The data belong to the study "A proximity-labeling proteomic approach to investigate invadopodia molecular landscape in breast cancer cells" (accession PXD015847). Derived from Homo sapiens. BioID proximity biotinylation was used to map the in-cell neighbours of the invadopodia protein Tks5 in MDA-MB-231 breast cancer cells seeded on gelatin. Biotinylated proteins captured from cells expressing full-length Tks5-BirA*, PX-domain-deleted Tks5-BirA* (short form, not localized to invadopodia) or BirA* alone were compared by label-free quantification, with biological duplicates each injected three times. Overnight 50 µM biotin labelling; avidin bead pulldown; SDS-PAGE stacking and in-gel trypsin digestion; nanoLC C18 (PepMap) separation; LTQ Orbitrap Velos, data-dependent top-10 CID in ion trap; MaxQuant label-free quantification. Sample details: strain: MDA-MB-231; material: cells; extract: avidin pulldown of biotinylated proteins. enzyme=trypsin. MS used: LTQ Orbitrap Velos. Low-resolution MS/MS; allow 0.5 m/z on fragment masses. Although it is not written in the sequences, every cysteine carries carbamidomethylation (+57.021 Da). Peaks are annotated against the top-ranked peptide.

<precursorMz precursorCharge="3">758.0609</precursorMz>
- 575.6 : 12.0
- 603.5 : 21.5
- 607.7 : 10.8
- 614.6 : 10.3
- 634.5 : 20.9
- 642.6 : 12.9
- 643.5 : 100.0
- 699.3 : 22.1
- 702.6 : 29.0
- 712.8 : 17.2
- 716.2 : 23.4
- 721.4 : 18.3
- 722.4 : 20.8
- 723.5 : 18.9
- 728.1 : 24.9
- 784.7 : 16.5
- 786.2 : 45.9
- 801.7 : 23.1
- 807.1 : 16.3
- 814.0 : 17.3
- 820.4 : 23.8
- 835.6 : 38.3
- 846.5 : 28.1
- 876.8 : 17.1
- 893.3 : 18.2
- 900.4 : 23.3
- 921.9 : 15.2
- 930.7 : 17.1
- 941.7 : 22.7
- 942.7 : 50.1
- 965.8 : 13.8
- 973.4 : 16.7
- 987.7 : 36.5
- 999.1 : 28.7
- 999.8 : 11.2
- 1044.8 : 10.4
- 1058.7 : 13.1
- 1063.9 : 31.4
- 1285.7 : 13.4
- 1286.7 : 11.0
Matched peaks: no ion series assigned
Peptide call: unknown